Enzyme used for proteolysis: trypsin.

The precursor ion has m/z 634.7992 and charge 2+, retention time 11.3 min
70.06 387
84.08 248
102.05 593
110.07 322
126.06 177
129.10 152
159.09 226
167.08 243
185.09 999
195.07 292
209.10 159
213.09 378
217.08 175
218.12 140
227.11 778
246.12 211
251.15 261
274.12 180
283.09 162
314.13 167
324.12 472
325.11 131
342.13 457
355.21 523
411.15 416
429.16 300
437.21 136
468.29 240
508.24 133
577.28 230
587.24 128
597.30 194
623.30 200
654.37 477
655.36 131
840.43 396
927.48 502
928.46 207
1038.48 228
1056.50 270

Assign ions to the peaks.
185.09: a2; 227.11: internal-PE; 102.05: Imm-E; 355.21: y3; 927.48: y8; 654.37: y6; 324.12: b3-H2O; 342.13: b3; 411.15: b4-H2O; 840.43: y7; 70.06: Imm-P; 213.09: b2; 110.07: Imm-H; 429.16: b4; 195.07: b2-H2O; 1056.50: y9; 251.15: internal-LH; 84.08: Imm-K-NH3; 468.29: y4; 577.28: y10++; 1038.48: y9-H2O; 159.09: Imm-W; 274.12: internal-SW; 217.08: internal-ES; 314.13: a3; 209.10: internal-HA; 129.10: y1-H2O; 437.21: internal-GELH

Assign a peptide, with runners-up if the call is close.
DPESWGELHAK - very strong